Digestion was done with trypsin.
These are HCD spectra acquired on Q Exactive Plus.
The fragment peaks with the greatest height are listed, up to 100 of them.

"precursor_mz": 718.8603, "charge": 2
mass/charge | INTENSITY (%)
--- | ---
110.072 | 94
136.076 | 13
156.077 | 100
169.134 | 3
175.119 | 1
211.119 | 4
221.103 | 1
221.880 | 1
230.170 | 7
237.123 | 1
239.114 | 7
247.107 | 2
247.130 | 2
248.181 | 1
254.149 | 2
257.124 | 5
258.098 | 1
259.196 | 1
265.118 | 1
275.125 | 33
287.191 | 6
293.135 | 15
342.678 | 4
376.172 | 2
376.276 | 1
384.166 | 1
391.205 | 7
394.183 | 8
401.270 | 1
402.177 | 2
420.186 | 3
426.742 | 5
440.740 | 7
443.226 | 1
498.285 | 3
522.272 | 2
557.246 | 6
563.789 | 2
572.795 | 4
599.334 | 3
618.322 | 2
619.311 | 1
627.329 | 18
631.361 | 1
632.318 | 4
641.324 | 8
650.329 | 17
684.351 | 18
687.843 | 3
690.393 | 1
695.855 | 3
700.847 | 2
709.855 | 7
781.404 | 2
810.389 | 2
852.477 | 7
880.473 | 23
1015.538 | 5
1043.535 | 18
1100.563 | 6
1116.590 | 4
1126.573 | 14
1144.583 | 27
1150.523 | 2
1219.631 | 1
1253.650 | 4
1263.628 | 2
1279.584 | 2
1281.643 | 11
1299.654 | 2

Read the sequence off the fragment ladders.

Precursor at m/z 718.8603 and 2+, hence neutral mass 1435.706 Da.

The y ions, taken from the C-terminus, build up from water plus a proton (19.018):
y1 156.077: +137.059 = H
y2 293.135: +137.058 = H
y3 394.183: +101.048 = T
y4 557.246: +163.063 = Y
y 810.389: +253.143 = a gap (could be P + R, in either order)
y 1150.523: +340.134 = an unassigned stretch
From the last y ion to the whole peptide (MH+): 286.19 = G with the terminal +229.16

Starting from a proton (1.007), the b series reads from the N-terminus:
b1 287.191: +286.184 = G with the terminal +229.16
b3 498.285: +211.094 = a gap (could be N + P, in either order)
b4 627.329: +129.044 = E
b5 684.351: +57.022 = G
b6 781.404: +97.053 = P
b7 880.473: +99.069 = V
b8 1043.535: +163.062 = Y
b9 1144.583: +101.048 = T
b10 1281.643: +137.060 = H
Last b ion to MH+ minus water: 137.06 = H

What the steps support is (+229.16)-G[gap 211.094]EGPVYTHH; they leave the rest open.

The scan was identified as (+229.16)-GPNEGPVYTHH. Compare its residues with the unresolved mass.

211.094 Da is PN, whose residues add up to 211.096.
The whole peptide comes to 1435.705 Da, against 1435.706 measured.

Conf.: 99%
Explained peaks: {"y1": 156.077, "immonium H": 110.072, "y2-H2O": 275.125, "b9": 1144.583, "b7": 880.473, "b8": 1043.535, "b4": 627.329, "b5": 684.351, "y2": 293.135, "b9-H2O": 1126.573, "immonium Y": 136.076, "b10": 1281.643, "b10²⁺": 641.324, "y3": 394.183, "whole tag": 230.170, "internal TH": 239.114, "a7": 852.477, "precursor-H2O²⁺": 709.855, "b1": 287.191, "y4": 557.246, "a8": 1015.538, "b10-H2O²⁺": 632.318, "a9": 1116.590, "internal TH-CO": 211.119, "a10": 1253.650, "b3": 498.285, "a4": 599.334, "y7": 810.389, "y10": 1150.523, "internal YTH": 402.177, "y3-H2O": 376.172, "internal GPV": 254.149, "b10-H2O": 1263.628, "internal YT-H2O": 247.107, "b6": 781.404, "internal YT": 265.118, "internal TH-H2O": 221.103, "internal YT-CO": 237.123, "internal YTH-H2O": 384.166, "a1": 259.196}